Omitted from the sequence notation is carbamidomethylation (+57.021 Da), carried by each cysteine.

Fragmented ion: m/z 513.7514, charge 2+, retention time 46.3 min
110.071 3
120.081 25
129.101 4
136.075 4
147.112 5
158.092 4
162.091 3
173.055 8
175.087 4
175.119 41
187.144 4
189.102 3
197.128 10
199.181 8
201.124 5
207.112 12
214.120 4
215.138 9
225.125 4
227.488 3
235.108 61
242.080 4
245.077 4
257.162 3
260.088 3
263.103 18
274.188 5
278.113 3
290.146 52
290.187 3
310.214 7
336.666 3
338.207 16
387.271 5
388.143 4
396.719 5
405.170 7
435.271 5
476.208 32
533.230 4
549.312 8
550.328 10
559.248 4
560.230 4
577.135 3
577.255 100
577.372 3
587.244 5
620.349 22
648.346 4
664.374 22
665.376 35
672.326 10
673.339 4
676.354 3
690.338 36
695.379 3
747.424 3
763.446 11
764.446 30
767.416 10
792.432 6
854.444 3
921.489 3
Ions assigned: y(1) 175.119, y(3) 435.271, y(4) 549.312, y(5) 620.349, y(6) 767.416, y(7) 854.444, b(2) 173.055, b(3) 260.088, y(1)-NH3 158.092, b(3)-H2O 242.080, immonium F 120.081
Suggested sequence: DGSFANFLR [0.99]
Precursor error: -4.7 ppm
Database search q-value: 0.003
Taxon: Bos taurus
Precursor neutral mass: 1025.488 Da
Stretches of unproven order: D1-G2, F7-L8

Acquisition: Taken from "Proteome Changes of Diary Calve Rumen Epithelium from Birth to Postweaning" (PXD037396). The sample derives from Bos taurus. Sample conditions: strain: Holstein; material: rumen epithelium. The proteins underwent trypsin digestion. Acquisition details: instrument Q Exactive HF, fragmentation HCD.